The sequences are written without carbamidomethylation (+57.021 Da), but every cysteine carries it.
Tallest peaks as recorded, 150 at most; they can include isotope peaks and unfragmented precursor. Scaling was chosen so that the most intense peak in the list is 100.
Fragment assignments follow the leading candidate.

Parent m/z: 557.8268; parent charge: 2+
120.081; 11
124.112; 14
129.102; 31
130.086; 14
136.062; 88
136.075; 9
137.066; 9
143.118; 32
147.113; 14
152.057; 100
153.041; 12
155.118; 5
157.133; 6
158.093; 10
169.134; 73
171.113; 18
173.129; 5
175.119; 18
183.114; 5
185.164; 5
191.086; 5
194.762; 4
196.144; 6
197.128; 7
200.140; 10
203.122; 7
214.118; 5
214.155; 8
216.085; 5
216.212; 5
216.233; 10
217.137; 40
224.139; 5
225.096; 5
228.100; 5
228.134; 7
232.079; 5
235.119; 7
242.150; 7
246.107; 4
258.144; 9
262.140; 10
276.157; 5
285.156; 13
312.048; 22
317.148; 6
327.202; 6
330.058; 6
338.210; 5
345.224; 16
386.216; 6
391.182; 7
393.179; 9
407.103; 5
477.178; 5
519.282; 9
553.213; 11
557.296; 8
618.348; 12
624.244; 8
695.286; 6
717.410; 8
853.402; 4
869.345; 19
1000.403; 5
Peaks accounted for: {"147.113": "y(1)", "276.157": "y(2)", "391.182": "y(3)", "519.282": "y(4)", "618.348": "y(5)", "717.410": "y(6)", "171.113": "b(2)", "285.156": "b(3)", "129.102": "y(1)-H2O", "130.086": "y(1)-NH3", "258.144": "y(2)-H2O", "143.118": "a(2)"}
Match: AVNIVVKDEK, firm, 99%
PTMs: none
Elemental formula: C49H87N13O16
Explained intensity: 20%
Backbone bonds with an ion: 8 of 9
Protein: Fumarate reductase subunit C (frdC, B4EWY5)
Taxon: Proteus mirabilis
Order not shown by the fragments: A1-V2

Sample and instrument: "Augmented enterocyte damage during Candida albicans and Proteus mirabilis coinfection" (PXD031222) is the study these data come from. Species listed for the study: Candida albicans and Proteus mirabilis HI4320. Experimental condition: strain: HI4320; medium: KBM cell culture medium; treatment: none (unconditioned medium); time: 5 h. The peptides result from digestion with trypsin. The mass spectrometer used for acquisition was Q Exactive HF.